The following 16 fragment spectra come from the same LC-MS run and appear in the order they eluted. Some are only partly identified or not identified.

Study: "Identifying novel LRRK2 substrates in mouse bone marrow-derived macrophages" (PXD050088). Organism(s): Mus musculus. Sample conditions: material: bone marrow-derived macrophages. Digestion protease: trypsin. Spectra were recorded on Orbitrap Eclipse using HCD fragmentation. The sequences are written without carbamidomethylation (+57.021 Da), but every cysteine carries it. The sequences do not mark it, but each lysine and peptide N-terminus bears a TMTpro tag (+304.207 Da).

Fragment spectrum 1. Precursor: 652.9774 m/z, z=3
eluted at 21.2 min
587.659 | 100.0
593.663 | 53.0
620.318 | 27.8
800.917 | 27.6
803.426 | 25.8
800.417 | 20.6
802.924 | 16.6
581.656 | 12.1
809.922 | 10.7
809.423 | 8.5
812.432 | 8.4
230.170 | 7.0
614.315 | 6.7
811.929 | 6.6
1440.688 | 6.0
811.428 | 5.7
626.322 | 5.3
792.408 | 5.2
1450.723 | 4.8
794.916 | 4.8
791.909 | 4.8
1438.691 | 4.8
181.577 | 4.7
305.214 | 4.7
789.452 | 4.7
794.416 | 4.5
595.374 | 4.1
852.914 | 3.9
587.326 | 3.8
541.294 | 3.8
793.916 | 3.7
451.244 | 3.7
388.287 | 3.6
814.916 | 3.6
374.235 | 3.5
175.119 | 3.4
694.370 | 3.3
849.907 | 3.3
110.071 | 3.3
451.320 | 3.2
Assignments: 451.320 y1, 595.374 y3, 789.452 y5, 694.370 y12-H3PO4++, 620.318 precursor-H3PO4+++, 110.071 imm H, 305.214 cleaved tag
Candidate: S(ph)ASRS(ph)GSAHGSGK (prob. 30%) or S(ph)ASRSGS(ph)AHGSGK (prob. 30%) or S(ph)AS(ph)RSGSAHGSGK (prob. 25%)
Positional isomers that this scan does not fully resolve.

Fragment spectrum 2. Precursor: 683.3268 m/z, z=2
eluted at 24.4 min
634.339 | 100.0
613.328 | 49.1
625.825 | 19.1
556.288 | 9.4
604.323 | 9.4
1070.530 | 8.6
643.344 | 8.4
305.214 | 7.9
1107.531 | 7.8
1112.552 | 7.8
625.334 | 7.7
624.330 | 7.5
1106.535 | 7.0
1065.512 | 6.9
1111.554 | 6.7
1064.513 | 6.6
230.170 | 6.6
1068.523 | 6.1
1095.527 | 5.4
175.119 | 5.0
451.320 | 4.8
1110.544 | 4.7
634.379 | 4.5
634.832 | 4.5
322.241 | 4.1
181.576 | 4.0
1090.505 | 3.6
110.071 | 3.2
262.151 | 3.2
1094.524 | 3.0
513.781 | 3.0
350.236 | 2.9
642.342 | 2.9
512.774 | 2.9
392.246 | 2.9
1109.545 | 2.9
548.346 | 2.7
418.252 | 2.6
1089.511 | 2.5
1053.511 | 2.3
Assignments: 175.119 y1, 262.151 y2, 418.252 y3, 392.246 b1, 624.330 b3-H3PO4, 634.339 precursor-H3PO4++, 305.214 cleaved tag
Candidate: SYS(ph)PERSR (prob. 75%) or SYSPERS(ph)R (prob. 20%)
Positional isomers that this scan does not fully resolve.

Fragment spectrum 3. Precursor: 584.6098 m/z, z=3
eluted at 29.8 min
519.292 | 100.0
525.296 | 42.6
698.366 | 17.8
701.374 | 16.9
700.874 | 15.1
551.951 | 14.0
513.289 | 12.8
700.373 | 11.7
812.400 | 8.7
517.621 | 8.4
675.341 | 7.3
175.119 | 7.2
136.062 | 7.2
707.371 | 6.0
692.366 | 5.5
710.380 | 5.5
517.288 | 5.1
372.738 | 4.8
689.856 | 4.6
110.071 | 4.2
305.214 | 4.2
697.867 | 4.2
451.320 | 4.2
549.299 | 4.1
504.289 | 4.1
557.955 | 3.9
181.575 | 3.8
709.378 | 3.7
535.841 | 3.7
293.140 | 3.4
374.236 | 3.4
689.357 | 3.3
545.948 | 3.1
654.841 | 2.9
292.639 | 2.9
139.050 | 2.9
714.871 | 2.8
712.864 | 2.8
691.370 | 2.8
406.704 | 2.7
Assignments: 175.119 y1, 549.299 y5, 675.341 y7-H3PO4, 812.400 y8-H3PO4, 406.704 y8-H3PO4++, 372.738 b4-H3PO4++, 551.951 precursor-H3PO4+++, 110.071 imm H, 305.214 cleaved tag
Candidate: S(ph)ITRHGS(ph)LSSSR (prob. 65%) or S(ph)ITRHGSLS(ph)SSR (prob. 5%) or S(ph)ITRHGSLSS(ph)SR (prob. 5%) or SIT(ph)RHGS(ph)LSSSR (prob. 5%)
Positional isomers that this scan does not fully resolve.

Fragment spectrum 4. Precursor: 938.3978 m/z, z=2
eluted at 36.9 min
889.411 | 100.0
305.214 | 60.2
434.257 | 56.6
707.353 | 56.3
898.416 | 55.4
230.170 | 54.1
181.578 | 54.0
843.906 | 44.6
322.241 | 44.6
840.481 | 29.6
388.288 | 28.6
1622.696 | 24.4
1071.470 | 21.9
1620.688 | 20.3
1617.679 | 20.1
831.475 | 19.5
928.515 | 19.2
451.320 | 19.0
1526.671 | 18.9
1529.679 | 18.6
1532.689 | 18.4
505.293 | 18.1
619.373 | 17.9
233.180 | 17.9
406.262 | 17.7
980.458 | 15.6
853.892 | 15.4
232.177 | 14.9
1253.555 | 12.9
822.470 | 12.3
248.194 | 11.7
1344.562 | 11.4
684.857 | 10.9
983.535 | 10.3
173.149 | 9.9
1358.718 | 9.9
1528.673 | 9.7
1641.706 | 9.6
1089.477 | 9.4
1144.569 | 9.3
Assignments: 434.257 b1, 505.293 b2, 707.353 b4, 1071.470 y6-H3PO4, 1344.562 y9-H3PO4, 684.857 b7-H3PO4++, 406.262 a1, 889.411 precursor-H3PO4++, 305.214 cleaved tag
Candidate: EASDKCS(ph)CCA (prob. 90%)

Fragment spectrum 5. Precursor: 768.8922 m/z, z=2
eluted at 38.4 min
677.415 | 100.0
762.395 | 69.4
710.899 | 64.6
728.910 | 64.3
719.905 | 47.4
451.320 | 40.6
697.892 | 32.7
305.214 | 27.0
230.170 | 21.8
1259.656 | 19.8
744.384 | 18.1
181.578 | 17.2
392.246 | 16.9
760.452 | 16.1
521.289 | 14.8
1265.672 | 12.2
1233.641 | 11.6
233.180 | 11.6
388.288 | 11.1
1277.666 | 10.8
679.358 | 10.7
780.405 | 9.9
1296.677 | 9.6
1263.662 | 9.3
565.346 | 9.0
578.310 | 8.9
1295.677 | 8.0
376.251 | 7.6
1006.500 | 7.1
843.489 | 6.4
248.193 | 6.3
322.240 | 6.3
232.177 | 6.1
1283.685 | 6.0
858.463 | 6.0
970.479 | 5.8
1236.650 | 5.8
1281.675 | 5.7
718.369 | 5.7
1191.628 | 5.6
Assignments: 451.320 y1, 677.415 y3, 392.246 b1, 521.289 b2, 578.310 b3, 679.358 b4, 760.452 y4-H3PO4, 762.395 b5-H3PO4, 719.905 precursor-H3PO4++, 305.214 cleaved tag
Candidate: SEGTT(ph)PEK (prob. 99%)

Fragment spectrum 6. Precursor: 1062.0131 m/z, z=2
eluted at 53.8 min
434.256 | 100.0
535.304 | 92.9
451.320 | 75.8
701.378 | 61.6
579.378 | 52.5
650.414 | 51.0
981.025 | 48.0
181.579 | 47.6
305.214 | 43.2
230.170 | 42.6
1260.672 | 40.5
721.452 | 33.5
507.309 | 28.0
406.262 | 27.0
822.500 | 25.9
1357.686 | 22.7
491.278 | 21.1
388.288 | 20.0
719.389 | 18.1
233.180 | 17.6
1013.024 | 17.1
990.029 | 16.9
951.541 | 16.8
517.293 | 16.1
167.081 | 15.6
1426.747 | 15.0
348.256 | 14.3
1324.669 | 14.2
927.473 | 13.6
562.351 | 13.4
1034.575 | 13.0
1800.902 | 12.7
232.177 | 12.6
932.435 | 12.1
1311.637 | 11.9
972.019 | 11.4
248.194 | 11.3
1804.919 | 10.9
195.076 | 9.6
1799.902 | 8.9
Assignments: 451.320 y1, 579.378 y2, 650.414 y3, 721.452 y4, 822.500 y5, 951.541 y6, 1324.669 y9, 434.256 b1, 535.304 b2, 562.351 y2-NH3, 1034.575 y7-CH4SO, 1260.672 y9-CH4SO, 517.293 b2-H2O, 701.378 b4-H3PO4, 927.473 b6-H3PO4, 406.262 a1, 507.309 a2, 1013.024 precursor-H3PO4++, 305.214 cleaved tag
Candidate: ETPS(ph)PEM(ox)ETAAQK (prob. 99%)

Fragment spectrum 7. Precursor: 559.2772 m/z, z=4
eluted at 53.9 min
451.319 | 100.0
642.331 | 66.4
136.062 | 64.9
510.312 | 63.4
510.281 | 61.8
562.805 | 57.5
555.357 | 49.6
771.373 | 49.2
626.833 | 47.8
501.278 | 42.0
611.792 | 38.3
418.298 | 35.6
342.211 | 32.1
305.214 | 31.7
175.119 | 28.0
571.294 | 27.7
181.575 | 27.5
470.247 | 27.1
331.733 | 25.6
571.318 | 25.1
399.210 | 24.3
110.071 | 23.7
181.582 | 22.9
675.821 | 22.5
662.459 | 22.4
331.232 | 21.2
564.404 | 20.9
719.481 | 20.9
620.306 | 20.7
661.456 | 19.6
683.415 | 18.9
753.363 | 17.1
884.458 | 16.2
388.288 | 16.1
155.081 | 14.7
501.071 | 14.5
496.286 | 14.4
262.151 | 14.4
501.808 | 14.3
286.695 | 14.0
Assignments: 175.119 y1, 262.151 y2, 399.210 y3, 470.247 y4, 571.294 y5, 642.331 y6, 771.373 y7, 884.458 y8, 418.298 b1, 555.357 b2, 683.415 b3, 342.211 b3++, 611.792 b8++, 675.821 b9++, 753.363 y7-H2O, 562.805 b8-H3PO4++, 626.833 b9-H3PO4++, 110.071 imm H, 305.214 cleaved tag
Candidate: LHQLSGS(ph)DQLEATAHSR (prob. 50%) or LHQLS(ph)GSDQLEATAHSR (prob. 45%)
Positional isomers that this scan does not fully resolve.

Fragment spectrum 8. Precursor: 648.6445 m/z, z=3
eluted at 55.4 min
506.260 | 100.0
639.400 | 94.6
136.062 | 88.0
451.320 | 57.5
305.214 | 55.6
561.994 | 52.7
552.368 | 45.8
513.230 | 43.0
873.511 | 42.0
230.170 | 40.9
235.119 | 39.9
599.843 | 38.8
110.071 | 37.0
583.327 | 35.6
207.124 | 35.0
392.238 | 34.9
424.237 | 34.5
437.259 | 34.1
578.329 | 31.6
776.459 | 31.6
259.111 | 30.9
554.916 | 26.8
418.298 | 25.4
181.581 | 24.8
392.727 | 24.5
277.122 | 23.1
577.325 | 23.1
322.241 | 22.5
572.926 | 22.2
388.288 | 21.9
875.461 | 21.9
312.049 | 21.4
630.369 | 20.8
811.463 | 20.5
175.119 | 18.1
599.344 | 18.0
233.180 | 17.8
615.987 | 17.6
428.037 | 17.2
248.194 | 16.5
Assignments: 451.320 y1, 552.368 y2, 639.400 y3, 776.459 y4, 873.511 y5, 437.259 y5++, 615.987 precursor-H3PO4+++, 110.071 imm H, 305.214 cleaved tag
Candidate: SM(ox)T(ph)AS(ph)LPHSTK (prob. 80%) or S(ph)M(ox)TAS(ph)LPHSTK (prob. 10%)
Positional isomers that this scan does not fully resolve.

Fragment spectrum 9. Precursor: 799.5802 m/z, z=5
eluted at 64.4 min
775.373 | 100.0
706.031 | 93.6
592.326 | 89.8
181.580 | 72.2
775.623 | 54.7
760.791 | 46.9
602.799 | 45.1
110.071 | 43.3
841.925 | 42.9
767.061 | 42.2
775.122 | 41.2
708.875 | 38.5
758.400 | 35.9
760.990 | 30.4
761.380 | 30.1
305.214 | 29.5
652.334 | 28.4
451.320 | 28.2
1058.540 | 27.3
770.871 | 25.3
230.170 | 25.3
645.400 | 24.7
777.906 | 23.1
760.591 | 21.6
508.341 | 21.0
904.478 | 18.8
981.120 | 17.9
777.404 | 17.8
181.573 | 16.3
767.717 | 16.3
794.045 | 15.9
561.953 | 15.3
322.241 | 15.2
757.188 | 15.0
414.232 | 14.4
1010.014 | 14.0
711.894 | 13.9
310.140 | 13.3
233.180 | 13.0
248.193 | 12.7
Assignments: 451.320 y1, 508.341 y2, 645.400 y3, 711.894 y7++, 592.326 b3, 1010.014 y13-H3PO4++, 1058.540 y14-H3PO4++, 758.400 b5-H3PO4, 602.799 b9-H3PO4++, 652.334 b10-H3PO4++, 708.875 b11-H3PO4++, 777.404 b12-H3PO4++, 841.925 b13-H3PO4++, 310.140 internal PPD, 110.071 imm H, 305.214 cleaved tag, 777.906 b12-H3PO4++ iso1
Candidate: TGEPS(ph)PPHDVLHEPPDTVS(ph)DDDKDHGK (prob. 55%) or TGEPS(ph)PPHDVLHEPPDT(ph)VSDDDKDHGK (prob. 35%)
Positional isomers that this scan does not fully resolve.

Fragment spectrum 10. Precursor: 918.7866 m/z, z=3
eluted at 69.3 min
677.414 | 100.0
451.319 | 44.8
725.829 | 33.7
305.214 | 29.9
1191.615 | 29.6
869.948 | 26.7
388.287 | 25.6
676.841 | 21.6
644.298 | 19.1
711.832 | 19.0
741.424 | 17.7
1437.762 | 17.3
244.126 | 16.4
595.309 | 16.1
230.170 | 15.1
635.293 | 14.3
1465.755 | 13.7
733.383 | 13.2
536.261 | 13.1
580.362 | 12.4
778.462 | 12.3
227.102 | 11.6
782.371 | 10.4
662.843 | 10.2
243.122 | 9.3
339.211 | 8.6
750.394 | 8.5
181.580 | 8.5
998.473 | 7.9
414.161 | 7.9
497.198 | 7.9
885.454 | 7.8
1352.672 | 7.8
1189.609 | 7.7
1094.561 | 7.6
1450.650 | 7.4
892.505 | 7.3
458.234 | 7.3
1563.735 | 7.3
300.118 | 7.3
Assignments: 451.319 y1, 580.362 y2, 677.414 y3, 339.211 y3++, 778.462 y4, 892.505 y5, 1094.561 y7, 1191.615 y8, 536.261 b6++, 644.298 b8++, 1450.650 b9, 725.829 b9++, 1563.735 b10, 782.371 b10++, 1189.609 b8-H3PO4, 595.309 b8-H3PO4++, 635.293 b8-H2O++, 1352.672 b9-H3PO4, 676.841 b9-H3PO4++, 1465.755 b10-H3PO4, 733.383 b10-H3PO4++, 227.102 internal PE, 300.118 internal PSD, 414.161 internal PSDN, 305.214 cleaved tag
Candidate: SRS(ph)EVQSEYLPSDNTPEK (prob. 50%) or S(ph)RSEVQSEYLPSDNTPEK (prob. 30%) or SRSEVQS(ph)EYLPSDNTPEK (prob. 15%)
Positional isomers that this scan does not fully resolve.

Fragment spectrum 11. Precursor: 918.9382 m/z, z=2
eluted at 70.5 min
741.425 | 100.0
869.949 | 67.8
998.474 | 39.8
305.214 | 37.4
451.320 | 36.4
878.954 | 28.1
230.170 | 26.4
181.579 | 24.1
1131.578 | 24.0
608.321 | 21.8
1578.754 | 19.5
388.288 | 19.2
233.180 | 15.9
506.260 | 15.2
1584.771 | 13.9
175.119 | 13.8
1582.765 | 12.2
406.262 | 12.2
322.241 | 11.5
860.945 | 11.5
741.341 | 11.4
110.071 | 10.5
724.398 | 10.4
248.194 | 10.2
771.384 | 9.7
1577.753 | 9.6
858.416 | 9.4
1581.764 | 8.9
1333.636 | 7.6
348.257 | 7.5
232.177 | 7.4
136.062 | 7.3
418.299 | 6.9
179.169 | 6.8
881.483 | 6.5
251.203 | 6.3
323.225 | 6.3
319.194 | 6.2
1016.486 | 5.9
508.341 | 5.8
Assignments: 175.119 y1, 741.425 y7, 406.262 b1, 608.321 b3, 771.384 b4, 858.416 b5, 724.398 y7-NH3, 881.483 y9-H3PO4, 1131.578 y11-H3PO4, 1333.636 y13-H3PO4, 998.474 b7-H3PO4, 869.949 precursor-H3PO4++, 305.214 cleaved tag
Candidate: TSDYSAS(ph)PPTLASR (prob. 90%)

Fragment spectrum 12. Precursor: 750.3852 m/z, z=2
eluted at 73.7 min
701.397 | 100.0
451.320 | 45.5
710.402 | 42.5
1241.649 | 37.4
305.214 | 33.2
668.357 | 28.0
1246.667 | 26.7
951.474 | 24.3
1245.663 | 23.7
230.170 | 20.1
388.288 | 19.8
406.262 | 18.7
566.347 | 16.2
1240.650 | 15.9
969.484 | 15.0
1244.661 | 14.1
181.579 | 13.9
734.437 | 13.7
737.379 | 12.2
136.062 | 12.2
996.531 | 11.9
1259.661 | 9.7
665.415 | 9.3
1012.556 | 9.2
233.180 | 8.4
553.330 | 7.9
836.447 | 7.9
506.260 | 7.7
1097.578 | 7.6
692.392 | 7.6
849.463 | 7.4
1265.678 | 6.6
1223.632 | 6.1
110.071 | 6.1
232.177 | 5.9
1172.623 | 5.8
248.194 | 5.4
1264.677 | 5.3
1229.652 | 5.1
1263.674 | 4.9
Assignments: 451.320 y1, 566.347 y2, 665.415 y3, 406.262 b1, 553.330 b2, 668.357 b3, 734.437 y4-H3PO4, 849.463 y5-H3PO4, 996.531 y6-H3PO4, 737.379 b4-H3PO4, 836.447 b5-H3PO4, 951.474 b6-H3PO4, 701.397 precursor-H3PO4++, 305.214 cleaved tag
Candidate: TFDS(ph)VDK (prob. 99%)

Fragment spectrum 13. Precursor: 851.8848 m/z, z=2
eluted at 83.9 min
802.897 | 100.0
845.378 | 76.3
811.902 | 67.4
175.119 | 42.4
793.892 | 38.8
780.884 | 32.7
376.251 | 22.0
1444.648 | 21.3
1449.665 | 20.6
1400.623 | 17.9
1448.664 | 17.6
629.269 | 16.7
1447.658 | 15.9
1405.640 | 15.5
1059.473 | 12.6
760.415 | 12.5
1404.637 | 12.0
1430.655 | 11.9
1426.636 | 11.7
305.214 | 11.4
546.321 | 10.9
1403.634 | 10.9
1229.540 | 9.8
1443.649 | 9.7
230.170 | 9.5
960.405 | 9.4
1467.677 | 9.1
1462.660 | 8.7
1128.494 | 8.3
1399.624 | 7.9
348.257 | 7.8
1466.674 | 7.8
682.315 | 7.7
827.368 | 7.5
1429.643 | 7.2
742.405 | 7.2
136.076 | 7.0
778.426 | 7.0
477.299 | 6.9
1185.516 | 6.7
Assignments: 175.119 y1, 682.315 y6, 845.378 y7, 960.405 y8, 1059.473 y9, 376.251 b1, 477.299 b2, 827.368 y7-H2O, 1128.494 y10-H3PO4, 1229.540 y11-H3PO4, 546.321 b3-H3PO4, 760.415 b5-H3PO4, 348.257 a1, 802.897 precursor-H3PO4++, 136.076 imm Y, 305.214 cleaved tag
Candidate: ATS(ph)VDYSSFADR (prob. 99%)

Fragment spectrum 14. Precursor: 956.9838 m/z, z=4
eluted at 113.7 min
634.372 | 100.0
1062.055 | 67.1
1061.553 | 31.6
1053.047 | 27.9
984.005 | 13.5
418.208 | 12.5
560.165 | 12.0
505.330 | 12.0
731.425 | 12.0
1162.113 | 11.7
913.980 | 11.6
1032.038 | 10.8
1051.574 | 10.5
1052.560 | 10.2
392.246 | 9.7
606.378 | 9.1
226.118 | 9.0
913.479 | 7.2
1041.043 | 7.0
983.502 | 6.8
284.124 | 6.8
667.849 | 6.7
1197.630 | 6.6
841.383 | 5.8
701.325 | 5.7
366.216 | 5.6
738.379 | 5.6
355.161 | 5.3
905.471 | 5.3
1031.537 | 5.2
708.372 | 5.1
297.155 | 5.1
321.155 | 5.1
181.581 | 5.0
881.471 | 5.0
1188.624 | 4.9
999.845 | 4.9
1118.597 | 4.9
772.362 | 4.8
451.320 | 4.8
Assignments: 913.479 y16++, 1061.553 y20++, 392.246 b1, 505.330 b2, 634.372 b3, 731.425 b4, 1053.047 y20-NH3++, 1188.624 y23-NH3++, 1051.574 b8-H3PO4, 606.378 a3, 226.118 internal PGA, 284.124 internal PGE, 297.155 internal PGAA, 355.161 internal PGEA, 913.980 y16++ iso1, 1062.055 y20++ iso1
Candidate: SLEPPPGS(ph)PGEASLPGAAPSLQDEVREAEAGRLR (prob. 55%)

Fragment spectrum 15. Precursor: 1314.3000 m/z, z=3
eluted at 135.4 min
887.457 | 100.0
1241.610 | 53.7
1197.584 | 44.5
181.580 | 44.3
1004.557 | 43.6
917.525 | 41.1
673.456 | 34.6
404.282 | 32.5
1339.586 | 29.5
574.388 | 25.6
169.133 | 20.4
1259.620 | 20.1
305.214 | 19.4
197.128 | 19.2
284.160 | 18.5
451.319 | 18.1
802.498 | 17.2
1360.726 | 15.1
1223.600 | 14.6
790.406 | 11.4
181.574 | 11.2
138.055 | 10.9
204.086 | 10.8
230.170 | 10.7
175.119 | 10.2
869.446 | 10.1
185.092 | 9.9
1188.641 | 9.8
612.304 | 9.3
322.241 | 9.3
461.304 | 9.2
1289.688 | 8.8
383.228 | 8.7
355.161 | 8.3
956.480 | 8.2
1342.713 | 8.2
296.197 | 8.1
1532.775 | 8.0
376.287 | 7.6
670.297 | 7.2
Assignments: 175.119 y1, 790.406 y8, 887.457 y9, 1339.586 y13, 670.297 y13++, 404.282 b1, 461.304 b2, 574.388 b3, 673.456 b4, 802.498 b5, 917.525 b6, 1004.557 b7, 1188.641 b9, 1289.688 b10, 1360.726 b11, 1532.775 b13, 869.446 y9-H2O, 956.480 y10-H3PO4, 1241.610 y13-H3PO4, 1342.713 b11-H2O, 376.287 a1, 169.133 internal PV-CO, 185.092 internal SP, 197.128 internal PV, 284.160 internal SPV, 296.197 internal PVV, 383.228 internal SPVV, 305.214 cleaved tag
Candidate: VGLVEDSPSTAGDGDDSPVVSLTVPSTS(ph)PPSSSGLSR (prob. 85%)

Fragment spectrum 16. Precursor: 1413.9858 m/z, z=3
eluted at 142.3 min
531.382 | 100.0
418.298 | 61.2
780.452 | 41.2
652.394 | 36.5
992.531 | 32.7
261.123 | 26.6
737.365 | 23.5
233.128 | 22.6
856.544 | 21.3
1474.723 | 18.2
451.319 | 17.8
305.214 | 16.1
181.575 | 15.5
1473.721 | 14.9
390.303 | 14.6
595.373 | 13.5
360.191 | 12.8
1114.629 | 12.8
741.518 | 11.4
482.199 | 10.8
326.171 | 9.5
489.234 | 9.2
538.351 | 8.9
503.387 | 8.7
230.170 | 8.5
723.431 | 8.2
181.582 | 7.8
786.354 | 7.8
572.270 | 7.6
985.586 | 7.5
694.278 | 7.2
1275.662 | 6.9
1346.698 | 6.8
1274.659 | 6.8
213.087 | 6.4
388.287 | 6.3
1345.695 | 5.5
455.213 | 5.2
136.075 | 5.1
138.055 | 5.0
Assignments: 451.319 y1, 538.351 y2, 595.373 y3, 652.394 y4, 723.431 y5, 780.452 y6, 992.531 y8, 786.354 y15++, 418.298 b1, 531.382 b2, 741.518 b4, 856.544 b5, 985.586 b6, 1114.629 b7, 1274.659 b8, 1345.695 b9, 1473.721 y15-H3PO4, 737.365 y15-H3PO4++, 1474.723 b10-H2O, 390.303 a1, 503.387 a2, 213.087 internal PD, 233.128 internal PY-CO, 261.123 internal PY, 326.171 internal PLD, 360.191 internal PYV, 455.213 internal PLDE, 489.234 internal PYVE, 136.075 imm Y, 305.214 cleaved tag, 1275.662 b8 iso1, 1346.698 b9 iso1
Candidate: LIPLDEECAM(ox)DETPYVETLEPGGSGGS(ph)PDGAGGSK (prob. 75%) or LIPLDEECAM(ox)DETPYVETLEPGGS(ph)GGSPDGAGGSK (prob. 15%)
Positional isomers that this scan does not fully resolve.